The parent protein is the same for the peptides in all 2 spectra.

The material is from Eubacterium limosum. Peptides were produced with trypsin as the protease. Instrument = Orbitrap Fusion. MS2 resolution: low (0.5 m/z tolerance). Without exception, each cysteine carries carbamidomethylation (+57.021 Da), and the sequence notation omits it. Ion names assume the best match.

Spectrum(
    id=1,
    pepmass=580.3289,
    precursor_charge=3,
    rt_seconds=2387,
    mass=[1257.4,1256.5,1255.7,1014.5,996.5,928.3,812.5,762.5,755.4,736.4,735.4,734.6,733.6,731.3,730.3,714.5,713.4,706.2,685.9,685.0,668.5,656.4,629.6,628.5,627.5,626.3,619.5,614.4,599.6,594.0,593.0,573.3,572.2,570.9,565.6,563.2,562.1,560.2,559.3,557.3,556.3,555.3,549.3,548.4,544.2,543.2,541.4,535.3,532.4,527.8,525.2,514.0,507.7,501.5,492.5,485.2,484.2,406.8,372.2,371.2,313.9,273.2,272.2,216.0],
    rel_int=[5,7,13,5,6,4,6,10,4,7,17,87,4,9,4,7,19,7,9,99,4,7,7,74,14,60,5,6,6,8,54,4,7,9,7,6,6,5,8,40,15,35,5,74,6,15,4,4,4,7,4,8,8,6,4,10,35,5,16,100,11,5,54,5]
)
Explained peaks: {"y2": 272.2, "y3": 371.2, "y4": 484.2, "y5": 555.3, "y6": 626.3, "y6^2": 313.9, "y10^2": 514.0, "y15^2": 762.5, "b3": 216.0, "b6": 543.2, "b7": 614.4, "b8": 713.4, "b11": 1014.5, "b11^2": 507.7, "b12^2": 557.3, "b13^2": 593.0, "b14": 1255.7, "b14^2": 628.5, "b15^2": 685.0, "b16^2": 734.6, "b6-H2O": 525.2, "b11-H2O": 996.5, "b12-H2O^2": 548.4, "y3 M+1": 372.2, "y4 M+1": 485.2, "b6 M+1": 544.2, "y5 M+1": 556.3, "y6 M+1": 627.5, "b8 M+1": 714.5}
ID: SGAIDVAVVDSVAALVPR
Match confidence: 0.99

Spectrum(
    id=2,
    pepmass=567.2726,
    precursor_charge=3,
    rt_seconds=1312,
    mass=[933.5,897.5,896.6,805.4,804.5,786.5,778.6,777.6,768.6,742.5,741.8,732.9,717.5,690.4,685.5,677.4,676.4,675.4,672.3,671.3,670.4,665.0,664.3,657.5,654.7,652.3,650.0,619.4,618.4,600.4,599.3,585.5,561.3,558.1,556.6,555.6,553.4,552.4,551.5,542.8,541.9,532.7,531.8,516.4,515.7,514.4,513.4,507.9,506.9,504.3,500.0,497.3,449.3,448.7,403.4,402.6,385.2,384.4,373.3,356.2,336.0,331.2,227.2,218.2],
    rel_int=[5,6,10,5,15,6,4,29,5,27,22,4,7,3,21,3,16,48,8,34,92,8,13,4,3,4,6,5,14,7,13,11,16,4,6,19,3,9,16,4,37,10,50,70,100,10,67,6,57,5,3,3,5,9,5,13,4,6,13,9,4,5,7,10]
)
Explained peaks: {"y2": 218.2, "y3": 331.2, "y6": 618.4, "y7": 675.4, "y8": 804.5, "y8^2": 402.6, "y9": 933.5, "y10^2": 515.7, "y11^2": 551.5, "y13^2": 664.3, "b3": 373.3, "b5": 599.3, "b6": 670.4, "b8": 896.6, "b8^2": 448.7, "b9^2": 513.4, "b10^2": 541.9, "b11^2": 585.5, "b12^2": 650.0, "b13^2": 685.5, "b14^2": 741.8, "y7-H2O": 657.5, "y10-H2O^2": 506.9, "b2-NH3": 227.2, "b3-NH3": 356.2, "b6-H2O": 652.3, "b15^2 or y15-H2O^2": 777.6, "precursor-H2O^3": 561.3, "y6 M+1": 619.4, "b6 M+1": 671.3, "y7 M+1": 676.4, "y8 M+1": 805.4, "b8 M+1": 897.5}
ID: KDEPEAPEEGSEALAK
Match confidence: 0.99

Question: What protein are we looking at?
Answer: Protein RecA (recA, A0ABT5UK38).

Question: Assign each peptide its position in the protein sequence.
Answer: SGAIDVAVVDSVAALVPR (150-167), KDEPEAPEEGSEALAK (345-360).

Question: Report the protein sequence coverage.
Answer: Of 386 residues, they cover 34 (9%).